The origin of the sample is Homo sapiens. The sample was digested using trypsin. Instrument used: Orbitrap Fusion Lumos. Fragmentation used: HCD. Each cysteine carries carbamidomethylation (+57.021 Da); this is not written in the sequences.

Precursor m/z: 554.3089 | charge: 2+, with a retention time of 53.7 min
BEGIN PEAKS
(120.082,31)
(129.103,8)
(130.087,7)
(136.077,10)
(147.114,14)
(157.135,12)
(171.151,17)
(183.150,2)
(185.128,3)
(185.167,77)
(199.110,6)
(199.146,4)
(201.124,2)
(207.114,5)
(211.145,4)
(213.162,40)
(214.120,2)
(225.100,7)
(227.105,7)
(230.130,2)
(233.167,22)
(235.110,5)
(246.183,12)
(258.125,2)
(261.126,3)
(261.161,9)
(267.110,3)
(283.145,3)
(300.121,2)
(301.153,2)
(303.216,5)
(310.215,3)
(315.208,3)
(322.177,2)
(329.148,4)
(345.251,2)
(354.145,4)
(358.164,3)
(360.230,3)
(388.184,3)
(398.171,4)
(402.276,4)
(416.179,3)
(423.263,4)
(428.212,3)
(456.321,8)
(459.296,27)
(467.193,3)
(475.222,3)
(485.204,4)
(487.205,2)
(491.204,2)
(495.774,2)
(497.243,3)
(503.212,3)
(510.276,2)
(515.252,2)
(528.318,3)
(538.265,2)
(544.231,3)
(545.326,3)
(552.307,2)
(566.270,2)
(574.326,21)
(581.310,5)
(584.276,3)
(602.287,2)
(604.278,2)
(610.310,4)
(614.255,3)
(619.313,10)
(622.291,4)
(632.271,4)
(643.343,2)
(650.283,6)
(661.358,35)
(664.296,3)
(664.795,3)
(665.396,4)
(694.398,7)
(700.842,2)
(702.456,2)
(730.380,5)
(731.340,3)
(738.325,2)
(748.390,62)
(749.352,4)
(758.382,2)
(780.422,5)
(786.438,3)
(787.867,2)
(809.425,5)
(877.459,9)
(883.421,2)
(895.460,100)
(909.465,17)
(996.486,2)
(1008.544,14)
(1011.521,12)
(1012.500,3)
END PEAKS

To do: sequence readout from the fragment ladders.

The precursor m/z of 554.3089 at charge 2+ translates to a neutral mass of 1106.603 Da.

y-ion ladder, read starting at the C-terminus, from H2O plus a proton (19.018):
y1 147.114: +128.096 = K
y2 246.183: +99.069 = V
y3 345.251: +99.068 = V
y4 402.276: +57.025 = G
y5 459.296: +57.020 = G
y6 574.326: +115.030 = tentatively D
y7 661.358: +87.032 = S
y8 748.390: +87.032 = S
y9 895.460: +147.070 = F
y10 1008.544: +113.084 = L/I
Delta mass, final y ion to intact peptide (MH+): 99.07 = V

From a start of one proton (1.007), the b ions read from the N-terminal end:
b2 213.162: +212.155 = tentatively L/I + V, order unknown
b3 360.230: +147.068 = F

That gives VLFSS[115.030]GGVVK; these steps do not settle the rest. Leu and Ile weigh the same, so both are written L.

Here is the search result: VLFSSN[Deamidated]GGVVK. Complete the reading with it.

115.030: N[Deamidated], 115.027 by calculation
Whole peptide: calculated 1106.597 Da, measured 1106.603.

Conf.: confident
Ions assigned: 120.082 imm(F), 129.103 y1-H2O, 130.087 y1-NH3, 147.114 y1, 171.151 internal-VV-CO, 185.167 a2, 199.146 internal-VV, 207.114 internal-FS-CO, 213.162 b2, 214.120 internal-GGV, 233.167 internal-LF-CO, 235.110 internal-FS, 246.183 y2, 261.161 internal-LF, 322.177 y7-H2O++, 329.148 internal-N[Deamidated]GGV, 345.251 y3, 360.230 b3, 402.276 y4, 459.296 y5, 495.774 y10-H2O++, 574.326 y6, 643.343 y7-H2O, 661.358 y7, 730.380 y8-H2O, 748.390 y8, 895.460 y9, 1008.544 y10